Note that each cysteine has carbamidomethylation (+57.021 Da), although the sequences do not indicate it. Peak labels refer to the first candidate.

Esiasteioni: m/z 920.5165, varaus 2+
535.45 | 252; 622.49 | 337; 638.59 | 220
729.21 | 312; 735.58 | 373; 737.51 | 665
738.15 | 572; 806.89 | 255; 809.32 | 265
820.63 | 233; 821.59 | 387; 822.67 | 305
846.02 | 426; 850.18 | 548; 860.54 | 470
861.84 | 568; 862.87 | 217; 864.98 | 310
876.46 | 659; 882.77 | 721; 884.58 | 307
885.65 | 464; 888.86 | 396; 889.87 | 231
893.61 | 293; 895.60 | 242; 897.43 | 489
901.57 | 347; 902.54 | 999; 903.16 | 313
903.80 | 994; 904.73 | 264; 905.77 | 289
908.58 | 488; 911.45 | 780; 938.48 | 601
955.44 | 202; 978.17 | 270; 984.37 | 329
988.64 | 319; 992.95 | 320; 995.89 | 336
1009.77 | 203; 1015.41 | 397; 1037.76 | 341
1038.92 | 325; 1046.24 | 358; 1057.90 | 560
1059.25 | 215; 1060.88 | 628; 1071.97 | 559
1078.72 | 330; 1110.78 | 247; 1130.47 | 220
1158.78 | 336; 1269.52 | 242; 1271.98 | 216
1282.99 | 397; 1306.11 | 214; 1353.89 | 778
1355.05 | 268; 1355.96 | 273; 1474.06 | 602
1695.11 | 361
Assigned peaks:
885.65 y8
1057.90 y10 +GD
1158.78 y11 +T
1306.11 y12 +F
1474.06 y14 +PA
737.51 y14²⁺
821.59 y16²⁺ +PA
850.18 y17²⁺ +G
535.45 b6
955.44 b10
1353.89 b14
911.45 prec-H2O²⁺
1355.05 b14 iso1
Matches:
- (+27.99)-IGPAPAFTGDTIALNIIK (35%)
Observed mass: 1839.018 Da

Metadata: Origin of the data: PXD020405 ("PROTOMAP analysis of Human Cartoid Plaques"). The sample derives from Homo sapiens. Sample conditions: material: carotid atherosclerotic plaque tissue; clinical group: carotid atherosclerosis; method: SDS-PAGE in-gel tryptic digest, label-free LC-MS/MS; fraction: gel band 1. Cleaved with trypsin. The peptide ions were fragmented by CID. The fragment scans are low resolution (about ±0.5 m/z).